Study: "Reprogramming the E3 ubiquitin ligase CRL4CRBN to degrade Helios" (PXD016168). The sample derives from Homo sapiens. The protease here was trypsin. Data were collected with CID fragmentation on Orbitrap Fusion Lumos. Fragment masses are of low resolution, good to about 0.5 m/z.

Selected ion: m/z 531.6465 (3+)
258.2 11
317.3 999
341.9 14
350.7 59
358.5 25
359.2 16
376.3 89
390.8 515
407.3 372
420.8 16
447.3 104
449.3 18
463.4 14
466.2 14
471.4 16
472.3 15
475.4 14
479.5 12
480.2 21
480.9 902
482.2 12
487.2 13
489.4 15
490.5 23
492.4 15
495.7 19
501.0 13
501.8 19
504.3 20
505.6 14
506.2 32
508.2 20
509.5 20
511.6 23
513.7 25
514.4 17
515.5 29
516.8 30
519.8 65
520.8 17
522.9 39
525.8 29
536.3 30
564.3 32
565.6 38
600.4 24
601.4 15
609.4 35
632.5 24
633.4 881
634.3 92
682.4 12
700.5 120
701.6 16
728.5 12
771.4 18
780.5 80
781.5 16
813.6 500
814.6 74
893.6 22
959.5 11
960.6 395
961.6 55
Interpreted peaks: y1 376.3; y2 536.3; y3 633.4; y3^2 317.3; y4 780.5; y4^2 390.8; y5 893.6; y5^2 447.3; b5 700.5; b5^2 350.7; b6 813.6; b6^2 407.3; b7 960.6; b7^2 480.9; b9^2 609.4; b9-H2O^2 600.4; y3 iso1 634.3; b5 iso1 701.6; y4 iso1 781.5; b6 iso1 814.6; b7 iso1 961.6
Interpretation: [TMT6plex]-VANSVLFPC[Carbamidomethyl]K[TMT6plex] [99%]
Modified residues: a TMT 6/10/11-plex tag on the N-terminus, carbamidomethylation on C9 and a TMT 6/10/11-plex tag on K10
Elemental formula: C67[13C]8H123N15[15N]2O18S
Theoretical neutral mass: 1591.9162 Da
Precursor mass error: +0.9 ppm
Intensity explained: 86%
Bonds covered: 5 of 9
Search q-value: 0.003
Organism: Homo sapiens
Precursor neutral mass: 1591.918 Da
Residues the ladder does not order: V1-V5